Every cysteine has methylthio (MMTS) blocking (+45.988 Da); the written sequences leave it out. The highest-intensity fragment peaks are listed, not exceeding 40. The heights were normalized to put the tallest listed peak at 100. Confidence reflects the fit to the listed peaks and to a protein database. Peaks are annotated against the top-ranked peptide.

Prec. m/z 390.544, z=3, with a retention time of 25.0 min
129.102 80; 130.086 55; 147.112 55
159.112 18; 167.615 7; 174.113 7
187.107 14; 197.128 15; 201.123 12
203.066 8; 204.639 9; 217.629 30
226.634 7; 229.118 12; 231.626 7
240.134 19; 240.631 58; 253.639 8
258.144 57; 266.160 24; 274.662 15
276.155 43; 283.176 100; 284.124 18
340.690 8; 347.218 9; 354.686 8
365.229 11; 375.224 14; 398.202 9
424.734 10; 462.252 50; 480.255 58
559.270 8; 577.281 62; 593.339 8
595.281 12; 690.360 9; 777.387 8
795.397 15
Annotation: 147.112 y1, 276.155 y2, 375.224 y3, 462.252 y4, 577.281 y5, 690.360 y6, 266.160 b2, 365.229 b3, 480.255 b4, 240.631 b4++, 593.339 b5, 354.686 b6++, 795.397 b7, 398.202 b7++, 129.102 y1-H2O, 130.086 y1-NH3, 258.144 y2-H2O, 559.270 y5-H2O, 347.218 b3-H2O, 174.113 b3-H2O++, 231.626 b4-H2O++, 777.387 b7-H2O, 159.112 internal SV-CO, 187.107 internal SV, 201.123 internal DI-CO, 203.066 internal DS, 229.118 internal DI
Proposed peptide: HKVDIDSVEK (almost certain, 99%)
Calculated mass: 1168.6088 Da
Share of listed intensity explained: 74%
Bond coverage: 8 of 9
From protein: T-complex protein 1 subunit epsilon (AXG93_392s1240, A0A176WSJ9)
Position in protein: 260-269
Observed mass: 1168.610 Da
Order not shown by the fragments: H1-K2

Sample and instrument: This one is from Marchantia polymorpha. The proteins underwent trypsin digestion. Instrument and fragmentation method: Orbitrap Exploris 480, HCD.